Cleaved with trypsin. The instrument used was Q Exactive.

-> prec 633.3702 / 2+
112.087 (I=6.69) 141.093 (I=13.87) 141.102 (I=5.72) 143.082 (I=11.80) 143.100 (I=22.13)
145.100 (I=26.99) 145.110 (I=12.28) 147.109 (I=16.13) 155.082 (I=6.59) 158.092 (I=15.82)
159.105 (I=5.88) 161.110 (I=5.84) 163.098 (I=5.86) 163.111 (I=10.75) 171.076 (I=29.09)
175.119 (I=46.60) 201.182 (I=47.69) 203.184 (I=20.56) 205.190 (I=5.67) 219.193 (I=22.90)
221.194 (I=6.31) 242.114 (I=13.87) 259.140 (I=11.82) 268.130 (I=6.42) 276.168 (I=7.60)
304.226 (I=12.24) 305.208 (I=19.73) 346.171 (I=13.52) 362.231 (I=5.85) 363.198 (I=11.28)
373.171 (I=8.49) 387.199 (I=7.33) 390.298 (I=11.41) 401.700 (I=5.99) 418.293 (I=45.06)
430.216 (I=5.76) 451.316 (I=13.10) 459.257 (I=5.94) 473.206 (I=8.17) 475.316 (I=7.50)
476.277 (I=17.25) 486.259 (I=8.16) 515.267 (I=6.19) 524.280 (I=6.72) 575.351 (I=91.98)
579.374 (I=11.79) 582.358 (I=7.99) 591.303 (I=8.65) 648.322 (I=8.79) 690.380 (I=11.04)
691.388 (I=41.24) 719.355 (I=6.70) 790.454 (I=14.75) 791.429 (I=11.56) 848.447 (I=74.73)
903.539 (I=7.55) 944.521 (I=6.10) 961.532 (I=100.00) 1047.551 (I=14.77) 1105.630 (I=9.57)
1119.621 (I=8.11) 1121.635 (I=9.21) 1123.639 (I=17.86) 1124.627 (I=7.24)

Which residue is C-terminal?
Arginine [R].

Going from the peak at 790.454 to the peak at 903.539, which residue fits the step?
The gap amounts to 113.085; the matching residue is leucine or isoleucine (L/I) at residue mass 113.084.

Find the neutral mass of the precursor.
Multiplying (m/z − 1.00728) by 2 gives a neutral mass of 1264.726 Da.

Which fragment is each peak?
175.12 is y(1) +R, 276.17 is y(2) +T, 363.20 is y(3) +S, 476.28 is y(4) +L, 575.35 is y(5) +V, 690.38 is y(6) +D, 791.43 is y(7) +T, 848.45 is y(8) +G, 418.29 is b(1) +[iTRAQ8plex]-I, 475.32 is b(2) +G, 691.39 is b(4) +TD, 790.45 is b(5) +V, 903.54 is b(6) +L, 158.09 is y(1)-NH3, 259.14 is y(2)-NH3, 346.17 is y(3)-NH3, 459.26 is y(4)-NH3, 390.30 is a(1), 373.17 is internal GTDV, 112.09 is R-NH3 immonium

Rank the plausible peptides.
- [iTRAQ8plex]-IGTDVLSTR [0.99]

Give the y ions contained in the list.
y1, y2, y3, y4, y5, y6, y7 and y8.